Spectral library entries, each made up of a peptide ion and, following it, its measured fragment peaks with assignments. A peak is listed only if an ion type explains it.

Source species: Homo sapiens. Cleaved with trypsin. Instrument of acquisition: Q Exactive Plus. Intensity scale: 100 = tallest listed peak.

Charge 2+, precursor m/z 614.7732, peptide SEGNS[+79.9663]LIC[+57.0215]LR
175.119  45 (y1)
189.087  49 (a2)
217.081  30 (b2)
256.093  5 (b3-18)
274.100  4 (b3)
288.202  15 (y2)
448.233  100 (y3)
561.316  77 (y4)
674.404  37 (y5)
743.423  51 (y6-98)
914.485  82 (y8-98)
Match confidence: 0.99